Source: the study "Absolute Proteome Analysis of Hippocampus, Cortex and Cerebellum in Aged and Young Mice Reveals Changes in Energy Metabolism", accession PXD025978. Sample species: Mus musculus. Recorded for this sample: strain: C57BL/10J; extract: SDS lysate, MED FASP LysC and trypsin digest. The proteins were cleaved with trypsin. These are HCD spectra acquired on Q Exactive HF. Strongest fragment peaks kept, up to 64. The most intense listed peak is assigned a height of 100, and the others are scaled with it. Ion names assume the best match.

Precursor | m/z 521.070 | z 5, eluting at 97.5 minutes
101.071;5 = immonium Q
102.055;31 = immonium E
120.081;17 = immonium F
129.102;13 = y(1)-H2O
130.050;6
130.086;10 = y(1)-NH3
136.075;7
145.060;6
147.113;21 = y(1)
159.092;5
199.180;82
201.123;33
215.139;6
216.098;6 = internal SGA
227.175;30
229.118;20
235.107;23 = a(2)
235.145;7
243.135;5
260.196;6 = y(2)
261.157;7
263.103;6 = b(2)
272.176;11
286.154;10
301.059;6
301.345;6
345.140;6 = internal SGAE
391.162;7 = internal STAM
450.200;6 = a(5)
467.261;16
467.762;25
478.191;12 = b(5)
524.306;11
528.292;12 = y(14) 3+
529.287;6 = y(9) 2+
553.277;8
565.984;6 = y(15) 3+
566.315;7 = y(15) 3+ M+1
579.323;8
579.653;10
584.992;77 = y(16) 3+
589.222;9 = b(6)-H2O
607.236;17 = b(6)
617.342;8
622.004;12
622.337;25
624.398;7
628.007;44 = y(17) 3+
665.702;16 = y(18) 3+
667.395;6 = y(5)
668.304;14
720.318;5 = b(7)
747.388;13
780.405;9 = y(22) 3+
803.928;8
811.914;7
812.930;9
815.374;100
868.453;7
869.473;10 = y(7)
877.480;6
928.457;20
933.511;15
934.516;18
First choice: N(deam)FSGAELEGLVRAAQSTAMNRHIK, probability 98%
Modifications: deamidation on N1
Matched intensity: 40%
Cleavages seen: 12 of 23
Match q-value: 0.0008
Source protein: Vesicle-fusing ATPase (Nsf, P46460)
Neutral mass: 2600.314 Da
Residues the ladder does not order: N1-F2, S3-A5, V11-Q15, S16-T17, A18-M19, N20-H22